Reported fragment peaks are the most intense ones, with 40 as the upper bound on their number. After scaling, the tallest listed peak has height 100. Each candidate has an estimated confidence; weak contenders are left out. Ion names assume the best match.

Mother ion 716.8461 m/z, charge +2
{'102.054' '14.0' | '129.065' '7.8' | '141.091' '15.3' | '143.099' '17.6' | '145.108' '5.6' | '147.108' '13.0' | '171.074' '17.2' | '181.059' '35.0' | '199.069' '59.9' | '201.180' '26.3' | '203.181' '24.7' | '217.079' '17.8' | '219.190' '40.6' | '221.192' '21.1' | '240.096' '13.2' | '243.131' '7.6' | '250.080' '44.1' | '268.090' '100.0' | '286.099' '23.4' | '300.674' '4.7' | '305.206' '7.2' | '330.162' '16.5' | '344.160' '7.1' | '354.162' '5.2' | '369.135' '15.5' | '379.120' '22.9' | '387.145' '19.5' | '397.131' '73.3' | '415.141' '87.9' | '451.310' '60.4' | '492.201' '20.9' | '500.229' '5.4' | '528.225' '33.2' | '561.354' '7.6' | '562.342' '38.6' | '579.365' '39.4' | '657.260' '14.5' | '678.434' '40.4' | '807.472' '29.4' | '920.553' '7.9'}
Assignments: 415.141 (b4-H3PO4), 451.310 (y1), 199.069 (b2-H2O), 678.434 (y3), 579.365 (y2), 562.342 (y2-NH3), 528.225 (b5-H3PO4), 807.472 (y4), 286.099 (b3-H3PO4), 217.079 (b2), 657.260 (b6-H3PO4), 102.054 (a1), 920.553 (y5), 561.354 (y2-H2O), 243.131 (int EL), 305.206 (whole tag)
Top candidate: [Acetyl]-SSS[Phospho]ELEVQK[iTRAQ8plex] (75%); alternatively [Acetyl]-S[Phospho]SSELEVQK[iTRAQ8plex] (15%); alternatively [Acetyl]-SS[Phospho]SELEVQK[iTRAQ8plex] (10%)
The doubt is over which residue is modified.
Protein: protein-serine/threonine phosphatase (PpD3, Q9VH81); Location: 2-10

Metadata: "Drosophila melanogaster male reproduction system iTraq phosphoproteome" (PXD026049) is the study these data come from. Origin (species): Drosophila melanogaster. Conditions of this sample: material: male reproductive system (testis, accessory gland, ejaculatory duct, ejaculatory bulb); extract: TiO2 phosphopeptide enrichment; mixed conditions: Wolbachia wMel-infected and uninfected males, 3 replicates each. Enzymatic digestion was performed using trypsin. The mass spectrometer used was Q Exactive HF, with HCD as the fragmentation method.